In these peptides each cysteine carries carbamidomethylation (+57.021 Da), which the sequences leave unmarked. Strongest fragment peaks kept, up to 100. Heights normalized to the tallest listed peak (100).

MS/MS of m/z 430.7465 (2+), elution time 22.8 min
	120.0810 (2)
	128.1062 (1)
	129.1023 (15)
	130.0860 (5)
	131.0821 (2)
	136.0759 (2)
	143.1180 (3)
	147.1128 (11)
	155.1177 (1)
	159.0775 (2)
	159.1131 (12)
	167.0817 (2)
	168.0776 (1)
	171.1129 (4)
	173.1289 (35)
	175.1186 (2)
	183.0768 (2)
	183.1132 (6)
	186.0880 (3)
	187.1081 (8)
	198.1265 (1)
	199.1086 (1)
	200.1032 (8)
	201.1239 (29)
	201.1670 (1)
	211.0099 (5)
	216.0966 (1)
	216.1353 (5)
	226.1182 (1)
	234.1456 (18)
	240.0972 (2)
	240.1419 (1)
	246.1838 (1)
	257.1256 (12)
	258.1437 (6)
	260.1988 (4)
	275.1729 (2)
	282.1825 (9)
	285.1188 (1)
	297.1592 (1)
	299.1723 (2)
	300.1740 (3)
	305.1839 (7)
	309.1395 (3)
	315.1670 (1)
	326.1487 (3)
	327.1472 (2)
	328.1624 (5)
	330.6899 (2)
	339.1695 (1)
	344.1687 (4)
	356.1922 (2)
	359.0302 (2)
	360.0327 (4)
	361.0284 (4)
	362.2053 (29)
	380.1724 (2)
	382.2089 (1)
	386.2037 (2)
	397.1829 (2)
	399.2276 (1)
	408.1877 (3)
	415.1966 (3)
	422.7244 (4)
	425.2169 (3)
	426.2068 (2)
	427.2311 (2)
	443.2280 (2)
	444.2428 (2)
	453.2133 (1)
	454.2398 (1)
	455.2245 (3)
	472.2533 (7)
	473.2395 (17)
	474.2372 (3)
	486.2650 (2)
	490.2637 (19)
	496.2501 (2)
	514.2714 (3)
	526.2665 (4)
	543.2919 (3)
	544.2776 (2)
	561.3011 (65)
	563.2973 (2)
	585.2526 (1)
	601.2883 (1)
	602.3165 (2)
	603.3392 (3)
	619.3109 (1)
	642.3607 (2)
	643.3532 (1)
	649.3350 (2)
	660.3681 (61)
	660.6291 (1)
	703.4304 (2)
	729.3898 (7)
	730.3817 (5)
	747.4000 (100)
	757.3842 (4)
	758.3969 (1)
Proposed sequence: ISVAQGASK (99%)
Elemental formula: C36H65N11O13; Calculated mass: 859.4763 Da; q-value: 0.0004; Taxon: Homo sapiens; Neutral mass: 859.478 Da; Order not fixed by the main ion series: none
Fragment annotation:
m/z 129.1023: y1-H2O
m/z 130.0860: y1-NH3
m/z 131.0821: internal AS-CO
m/z 143.1180: internal VA-CO
m/z 147.1128: y1
m/z 159.0775: internal AS
m/z 159.1131: internal SV-CO
m/z 171.1129: internal VA
m/z 173.1289: a2
m/z 183.1132: b2-H2O
m/z 186.0880: internal QG
m/z 187.1081: internal SV
m/z 200.1032: internal AQ
m/z 201.1239: b2
m/z 216.0966: internal GAS
m/z 216.1353: y2-H2O
m/z 234.1456: y2
m/z 257.1256: internal AQG
m/z 258.1437: internal SVA
m/z 282.1825: b3-H2O
m/z 299.1723: internal VAQ
m/z 305.1839: y3
m/z 328.1624: internal AQGA
m/z 330.6899: y7^2
m/z 356.1922: internal VAQG
m/z 362.2053: y4
m/z 386.2037: internal SVAQ
m/z 472.2533: y5-H2O
m/z 473.2395: y5-NH3
m/z 490.2637: y5
m/z 543.2919: y6-H2O
m/z 544.2776: y6-NH3
m/z 561.3011: y6
m/z 642.3607: y7-H2O
m/z 660.3681: y7
m/z 729.3898: y8-H2O
m/z 730.3817: y8-NH3
m/z 747.4000: y8

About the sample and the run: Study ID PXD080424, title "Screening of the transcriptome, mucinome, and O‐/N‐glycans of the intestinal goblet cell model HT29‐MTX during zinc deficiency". Taxon: Homo sapiens. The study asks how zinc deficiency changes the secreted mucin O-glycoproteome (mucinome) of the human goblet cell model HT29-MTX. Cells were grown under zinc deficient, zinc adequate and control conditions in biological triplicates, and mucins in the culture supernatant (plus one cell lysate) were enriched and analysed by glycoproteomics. enzyme=trypsin. The fragmentation method was HCD, and the measurements were made on Orbitrap Eclipse.